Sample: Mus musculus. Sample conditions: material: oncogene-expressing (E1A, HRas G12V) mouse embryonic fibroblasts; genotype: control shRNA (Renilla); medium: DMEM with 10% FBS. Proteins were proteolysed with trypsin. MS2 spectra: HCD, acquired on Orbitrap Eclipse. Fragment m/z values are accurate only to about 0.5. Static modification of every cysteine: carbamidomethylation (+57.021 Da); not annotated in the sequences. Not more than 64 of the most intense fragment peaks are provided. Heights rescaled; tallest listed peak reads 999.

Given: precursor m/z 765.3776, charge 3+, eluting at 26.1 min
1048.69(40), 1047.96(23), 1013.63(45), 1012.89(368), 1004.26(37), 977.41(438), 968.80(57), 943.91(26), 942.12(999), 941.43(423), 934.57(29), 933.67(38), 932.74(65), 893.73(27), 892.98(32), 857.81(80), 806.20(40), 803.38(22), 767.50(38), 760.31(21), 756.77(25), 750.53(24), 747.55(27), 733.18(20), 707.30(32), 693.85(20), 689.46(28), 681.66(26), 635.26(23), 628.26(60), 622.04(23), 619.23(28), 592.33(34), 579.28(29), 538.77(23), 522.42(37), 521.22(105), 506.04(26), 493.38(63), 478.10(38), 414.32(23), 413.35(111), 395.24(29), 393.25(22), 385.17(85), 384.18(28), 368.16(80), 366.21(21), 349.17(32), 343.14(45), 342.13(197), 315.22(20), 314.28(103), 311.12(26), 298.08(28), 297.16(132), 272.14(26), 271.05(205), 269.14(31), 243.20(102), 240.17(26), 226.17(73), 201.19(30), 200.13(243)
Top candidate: AAGAAAPASQHPATGTGAVQTEAMK 0.99
Mods: none
Chemical formula: C95H156N30O34S
Precursor mass error: -0.5 ppm
Explained intensity: 46%
Backbone bonds with an ion: 10 of 24
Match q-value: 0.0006
Measured neutral mass: 2293.111 Da
Specificity: one end was not made by the enzyme
Order not shown by the fragments: A1-G3, A8-A18, A23-K25
Identified fragments:
| m/z | ion |
|---|---|
| 349.17 | y3+ +AMK |
| 478.10 | y4+ +E |
| 579.28 | y5+ +T |
| 707.30 | y6+ +Q |
| 806.20 | y7+ +V |
| 892.98 | y18++ |
| 941.43 | y19++ +P |
| 977.41 | y20++ +A |
| 1012.89 | y21++ +A |
| 1047.96 | y22++ +A |
| 200.13 | b3+ +AAG |
| 271.05 | b4+ +A |
| 342.13 | b5+ +A |
| 413.35 | b6+ +A |
| 243.20 | a4+ |
| 385.17 | a6+ |
| 414.32 | b6+ isotope |